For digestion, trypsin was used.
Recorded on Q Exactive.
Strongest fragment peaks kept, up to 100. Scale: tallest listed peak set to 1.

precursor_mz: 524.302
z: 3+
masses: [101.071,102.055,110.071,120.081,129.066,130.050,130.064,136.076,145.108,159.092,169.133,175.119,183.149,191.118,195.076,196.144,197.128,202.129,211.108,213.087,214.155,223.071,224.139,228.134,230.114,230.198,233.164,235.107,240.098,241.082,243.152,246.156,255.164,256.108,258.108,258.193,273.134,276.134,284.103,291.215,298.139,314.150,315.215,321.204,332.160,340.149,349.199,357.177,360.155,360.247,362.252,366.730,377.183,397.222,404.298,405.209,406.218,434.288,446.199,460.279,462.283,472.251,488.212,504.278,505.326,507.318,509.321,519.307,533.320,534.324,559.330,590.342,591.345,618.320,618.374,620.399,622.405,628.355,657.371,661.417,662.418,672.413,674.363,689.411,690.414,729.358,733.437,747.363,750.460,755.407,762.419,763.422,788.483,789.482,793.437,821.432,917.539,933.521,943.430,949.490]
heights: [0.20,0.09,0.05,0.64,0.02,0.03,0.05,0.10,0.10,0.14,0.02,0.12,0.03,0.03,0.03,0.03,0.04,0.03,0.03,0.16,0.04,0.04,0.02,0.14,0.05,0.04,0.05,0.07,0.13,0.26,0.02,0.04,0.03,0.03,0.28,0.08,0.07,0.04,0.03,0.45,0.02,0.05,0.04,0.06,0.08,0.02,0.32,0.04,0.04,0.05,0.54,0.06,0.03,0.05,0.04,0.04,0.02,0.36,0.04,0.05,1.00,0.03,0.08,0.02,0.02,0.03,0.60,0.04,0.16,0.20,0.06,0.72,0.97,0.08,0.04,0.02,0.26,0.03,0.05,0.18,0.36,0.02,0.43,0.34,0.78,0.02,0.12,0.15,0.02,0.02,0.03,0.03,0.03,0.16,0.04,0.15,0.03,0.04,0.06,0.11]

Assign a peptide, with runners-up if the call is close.
1. [iTRAQ4plex]-GFLPN[Deamidated]FQLFAK[iTRAQ4plex] - almost certain, 99%

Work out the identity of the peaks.
b(3) (462.283); imm(F) (120.081); y(3) (509.321); y(2) (362.252); y(1) (291.215); b(5) (674.363); a(3) (434.288); b(2) (349.199); y(4) (622.405); imm(Q) (101.071); b(6) (821.432); y(5)-NH3 (733.437); b(7) (949.490); tag ion (145.108); int(PN[Deamidated]FQ) (488.212); a(2) (321.204); a(6) (793.437); int(PN[Deamidated]F) (360.155); b(1) (202.129); y(3)^2 (255.164); y(5) (750.460)

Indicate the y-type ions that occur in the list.
y1, y2, y3, y4 and y5.

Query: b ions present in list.
b1, b2, b3, b5, b6 and b7.

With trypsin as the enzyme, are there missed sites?
None.

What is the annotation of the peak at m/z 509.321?
The peak at m/z 509.321 belongs to y(3), i.e. the last 3 residues (FAK), charge 1+.